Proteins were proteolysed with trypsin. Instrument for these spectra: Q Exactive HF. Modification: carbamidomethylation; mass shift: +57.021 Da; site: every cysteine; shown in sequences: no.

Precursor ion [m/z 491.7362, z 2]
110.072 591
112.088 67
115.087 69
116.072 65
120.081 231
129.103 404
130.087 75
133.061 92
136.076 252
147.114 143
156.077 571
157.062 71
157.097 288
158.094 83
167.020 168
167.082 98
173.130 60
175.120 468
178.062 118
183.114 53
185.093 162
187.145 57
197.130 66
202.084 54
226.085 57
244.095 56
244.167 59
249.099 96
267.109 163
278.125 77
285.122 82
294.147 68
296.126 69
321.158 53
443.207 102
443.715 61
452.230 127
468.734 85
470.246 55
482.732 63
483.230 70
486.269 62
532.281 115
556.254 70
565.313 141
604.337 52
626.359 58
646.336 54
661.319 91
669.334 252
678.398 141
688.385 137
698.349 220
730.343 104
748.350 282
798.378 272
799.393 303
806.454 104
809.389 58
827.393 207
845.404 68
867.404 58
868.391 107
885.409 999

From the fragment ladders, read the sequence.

With a charge of 2+, the precursor at m/z 491.7362 amounts to 981.458 Da as a neutral molecule.

y ladder from the C-terminus, baseline water + proton = 19.018:
y1 156.077: +137.059 = H
y2 285.122: +129.045 = E
y4 556.254: +271.132 = a gap that may be D + R (this step gives no order)
y5 669.334: +113.080 = L/I
y6 798.378: +129.044 = E
y7 885.409: +87.031 = S
Step from the final y ion to the whole peptide (MH+): 97.06 = P

b ladder, read from the N-terminal end, beginning with a proton (1.007):
b2 185.093: +184.086 = a gap that may be P + S (this step gives no order)
b 698.349: +513.256 = an unresolved gap
b 827.393: +129.044 = E
End of the b ladder to MH+ - H2O: 137.06 = H

Result: PSEL(271.132 Da)EH, incomplete where a mass is shown. L = Leu or Ile.

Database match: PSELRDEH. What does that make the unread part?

RD accounts for the 271.132 gap (calc. 271.128).
Peptide mass: 981.452 Da (calculated).

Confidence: almost certain
Interpreted peaks: 885.409 -> y7; 110.072 -> Imm-H; 156.077 -> y1; 799.393 -> a7; 157.097 -> a2; 798.378 -> y6; 669.334 -> y5; 698.349 -> b6; 827.393 -> b7; 267.109 -> y2-H2O; 185.093 -> b2; 565.313 -> b5-H2O; 868.391 -> y7-NH3; 443.207 -> y7 2+; 167.082 -> b2-H2O; 285.122 -> y2; 483.230 -> precursor-H2O 2+ iso1; 556.254 -> y4; 296.126 -> b3-H2O; 112.088 -> Imm-R-NH3; 482.732 -> precursor-H2O 2+; 486.269 -> internal SELR; 809.389 -> b7-H2O; 867.404 -> y7-H2O